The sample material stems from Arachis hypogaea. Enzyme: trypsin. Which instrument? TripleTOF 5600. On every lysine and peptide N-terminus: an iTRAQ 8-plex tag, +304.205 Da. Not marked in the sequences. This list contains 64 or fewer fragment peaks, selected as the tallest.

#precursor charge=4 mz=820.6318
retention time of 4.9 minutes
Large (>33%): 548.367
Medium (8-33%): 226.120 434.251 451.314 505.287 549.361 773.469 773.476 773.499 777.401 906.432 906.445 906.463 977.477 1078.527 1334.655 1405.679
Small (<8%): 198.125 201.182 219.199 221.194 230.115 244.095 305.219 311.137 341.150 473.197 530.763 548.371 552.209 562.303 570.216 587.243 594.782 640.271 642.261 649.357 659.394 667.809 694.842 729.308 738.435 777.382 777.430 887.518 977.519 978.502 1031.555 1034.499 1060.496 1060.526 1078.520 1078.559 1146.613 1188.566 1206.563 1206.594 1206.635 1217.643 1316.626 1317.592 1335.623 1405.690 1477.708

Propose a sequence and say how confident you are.
1. EAGSQEATQQAAGTNENAADGSNPQPK (99%)

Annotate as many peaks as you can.
- 977.477: b7
- 434.251: b1
- 777.401: b5
- 1334.655: b10
- 451.314: y1
- 773.476: y4
- 505.287: b2
- 1078.527: b8
- 906.445: b6
- 1060.526: b8-H2O
- 1206.594: b9
- 562.303: b3
- 548.371: y2
- 649.357: b4
- 1316.626: b10-H2O
- 887.518: y5
- 1188.566: b9-H2O
- 1217.643: y9
- 659.394: y3-NH3
- 1405.690: b11
- 1146.613: y8

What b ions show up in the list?
b1, b2, b3, b4, b5, b6, b7, b8, b9, b10 and b11.

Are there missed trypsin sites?
None.

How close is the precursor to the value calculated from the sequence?
Calculated m/z: 820.6538; error: -26.8 ppm.

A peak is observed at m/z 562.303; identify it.
m/z 562.303 corresponds to b3, i.e. the first 3 residues (EAG), charge 1+.